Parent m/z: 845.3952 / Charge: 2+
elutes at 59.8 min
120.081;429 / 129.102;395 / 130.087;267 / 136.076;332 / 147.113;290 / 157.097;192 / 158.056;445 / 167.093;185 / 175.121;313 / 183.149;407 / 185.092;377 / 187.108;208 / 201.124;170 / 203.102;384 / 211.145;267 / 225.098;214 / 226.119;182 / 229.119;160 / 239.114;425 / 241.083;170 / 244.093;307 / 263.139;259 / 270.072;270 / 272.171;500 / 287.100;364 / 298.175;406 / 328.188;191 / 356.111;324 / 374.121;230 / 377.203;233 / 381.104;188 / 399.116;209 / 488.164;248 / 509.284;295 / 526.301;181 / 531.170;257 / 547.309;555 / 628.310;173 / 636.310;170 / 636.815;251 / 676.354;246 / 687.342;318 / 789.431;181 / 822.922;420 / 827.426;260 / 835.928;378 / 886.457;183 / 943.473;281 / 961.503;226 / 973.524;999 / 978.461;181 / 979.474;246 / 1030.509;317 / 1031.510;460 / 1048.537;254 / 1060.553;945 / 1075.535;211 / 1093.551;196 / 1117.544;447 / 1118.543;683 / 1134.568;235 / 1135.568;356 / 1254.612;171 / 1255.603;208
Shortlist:
- [Carbamyl]-NEEDVSPSLEGLTEK (0.75)
- something else (0.25)
Precursor neutral mass: 1688.776 Da
Peak annotations: y1-H2O (129.102) | y1-NH3 (130.087) | y1 (147.113) | b1 (158.056) | b2-NH3 (270.072) | b2 (287.100) | int(PSL) (298.175) | int(EED-H2O) (356.111) | int(EED) (374.121) | y3 (377.203) | b3-NH3 (399.116) | b4 (531.170) | y5 (547.309) | y6 (676.354) | y7 (789.431) | y9 (973.524) | y10 (1060.553)

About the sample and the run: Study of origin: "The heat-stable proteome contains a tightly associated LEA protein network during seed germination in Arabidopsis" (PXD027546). The sample material stems from Arabidopsis thaliana. Sample details: strain: Col-0; genotype: wild type; extract: heat-stable protein fraction. Proteolysis: trypsin. Instrument: Q Exactive HF; fragmentation: HCD.